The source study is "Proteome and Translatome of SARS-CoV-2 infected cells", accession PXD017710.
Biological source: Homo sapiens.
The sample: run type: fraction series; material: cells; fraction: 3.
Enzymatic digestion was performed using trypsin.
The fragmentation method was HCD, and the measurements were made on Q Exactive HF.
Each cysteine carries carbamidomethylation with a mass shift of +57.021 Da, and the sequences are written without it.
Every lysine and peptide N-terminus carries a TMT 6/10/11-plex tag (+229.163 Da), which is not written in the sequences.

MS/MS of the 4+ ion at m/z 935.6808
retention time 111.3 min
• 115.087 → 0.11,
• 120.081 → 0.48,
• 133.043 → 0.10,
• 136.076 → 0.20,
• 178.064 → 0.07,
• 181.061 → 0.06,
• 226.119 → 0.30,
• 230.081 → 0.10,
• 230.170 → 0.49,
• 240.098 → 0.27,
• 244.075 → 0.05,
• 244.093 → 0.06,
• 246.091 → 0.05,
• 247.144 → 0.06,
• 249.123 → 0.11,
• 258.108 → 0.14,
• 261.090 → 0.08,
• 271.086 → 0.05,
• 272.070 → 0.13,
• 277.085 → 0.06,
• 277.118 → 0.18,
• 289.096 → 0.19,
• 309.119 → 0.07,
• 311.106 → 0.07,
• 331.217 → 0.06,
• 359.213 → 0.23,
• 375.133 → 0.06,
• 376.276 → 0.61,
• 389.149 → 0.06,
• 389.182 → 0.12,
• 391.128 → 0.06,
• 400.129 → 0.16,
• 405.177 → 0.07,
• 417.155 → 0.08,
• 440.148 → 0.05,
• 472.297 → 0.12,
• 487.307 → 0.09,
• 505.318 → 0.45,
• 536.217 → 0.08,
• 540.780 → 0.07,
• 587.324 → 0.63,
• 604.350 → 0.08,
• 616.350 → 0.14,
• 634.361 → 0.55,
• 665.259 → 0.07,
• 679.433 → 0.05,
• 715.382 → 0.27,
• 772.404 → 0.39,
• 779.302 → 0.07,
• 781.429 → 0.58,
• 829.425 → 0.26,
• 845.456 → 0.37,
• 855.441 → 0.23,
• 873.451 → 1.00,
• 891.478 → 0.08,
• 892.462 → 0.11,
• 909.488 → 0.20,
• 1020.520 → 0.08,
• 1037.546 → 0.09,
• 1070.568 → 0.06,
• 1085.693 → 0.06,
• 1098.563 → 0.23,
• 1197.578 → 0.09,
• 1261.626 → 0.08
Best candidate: ELDQGTPQYM(ox)ENMEQVFEQCQQFEEK
Probability: 0.50
Other candidates: ELDQGTPQYMENM(ox)EQVFEQCQQFEEK - 0.45
From protein: Protein kinase C and casein kinase substrate in neurons protein 2 (PACSIN2, Q9UNF0); Location: 214-239; Neutral mass: 3738.694 Da
Labelled peaks, assuming the first:
imm F	120.081
imm C(cam)	133.043
imm Y	136.076
internal PQ	226.119
tag ion	230.170
internal EQ-H2O	240.098
internal DQ	244.093
internal NM	246.091
internal VF	247.144
internal FE-CO	249.123
internal EQ	258.108
internal ME	261.090
internal M(ox)E	277.085
internal FE	277.118
internal QC	289.096
internal YM(ox)	311.106
a1	331.217
b1	359.213
internal ENM	375.133
y1	376.276
internal MEQ	389.149
internal PQY	389.182
internal M(ox)EN	391.128
internal FEQ	405.177
internal QCQ	417.155
internal YM(ox)E	440.148
b2	472.297
y2-H2O	487.307
y2	505.318
internal PQYM(ox)	536.217
b3	587.324
y3-H2O	616.350
y3	634.361
internal PQYM(ox)E	665.259
b4	715.382
b5	772.404
internal PQYM(ox)EN	779.302
y4	781.429
a6	845.456
b6-H2O	855.441
b6	873.451
y5-H2O	891.478
y5-NH3	892.462
y5	909.488
y6-NH3	1020.520
y6	1037.546
a8	1070.568
b8	1098.563
y7	1197.578
b9	1261.626